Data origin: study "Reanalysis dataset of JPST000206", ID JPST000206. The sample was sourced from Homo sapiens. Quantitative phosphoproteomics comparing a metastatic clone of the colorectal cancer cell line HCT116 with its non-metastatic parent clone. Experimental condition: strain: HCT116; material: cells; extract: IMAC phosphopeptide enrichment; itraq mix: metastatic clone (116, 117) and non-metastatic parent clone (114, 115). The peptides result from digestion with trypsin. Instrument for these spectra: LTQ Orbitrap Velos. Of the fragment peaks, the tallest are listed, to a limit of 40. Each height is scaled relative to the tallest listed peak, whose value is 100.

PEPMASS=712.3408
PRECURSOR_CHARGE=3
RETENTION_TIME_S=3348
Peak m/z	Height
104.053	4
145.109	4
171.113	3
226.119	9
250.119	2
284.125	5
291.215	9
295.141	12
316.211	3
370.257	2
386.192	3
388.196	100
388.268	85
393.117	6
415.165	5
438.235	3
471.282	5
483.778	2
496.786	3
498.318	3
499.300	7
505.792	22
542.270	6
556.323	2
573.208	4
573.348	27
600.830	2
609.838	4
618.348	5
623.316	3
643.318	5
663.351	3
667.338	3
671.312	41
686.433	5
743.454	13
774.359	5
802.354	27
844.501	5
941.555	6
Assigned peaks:
  104.053 Imm-M
  145.109 intact tag
  171.113 int(GL)
  226.119 int(PQ)
  284.125 int(PGE)
  291.215 y1
  370.257 y2-H2O
  388.196 b3
  388.268 y2
  393.117 int(PQS[Phospho])
  415.165 int(PGEM)
  471.282 y8++
  498.318 y3-H2O
  499.300 y3-NH3
  505.792 y9-H3PO4++
  542.270 b5
  556.323 y4-NH3
  573.348 y4
  618.348 y11-H3PO4++
  643.318 a6
  667.338 y11++
  671.312 b6
  686.433 y5
  743.454 y6
  774.359 a7
  802.354 b7
  844.501 y7
  941.555 y8
Rank 1: [iTRAQ4plex]-AGDPGEMPQS[Phospho]PTGLGQPK[iTRAQ4plex], near certain
Mods: an iTRAQ 4-plex tag on the N-terminus, phosphorylation on S10 and an iTRAQ 4-plex tag on K18 | Formula: C82[13C]6H144N23[15N]2O32PS | Monoisotopic mass: 2134.0010 Da | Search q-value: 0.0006 | Protein: Bromodomain adjacent to zinc finger domain protein 2A (BAZ2A, Q9UIF9) | Residues: 1388-1405 | Measured neutral mass: 2134.001 Da | Order not shown by the fragments: A1-D3, P4-G5, P8-S10, G15-Q16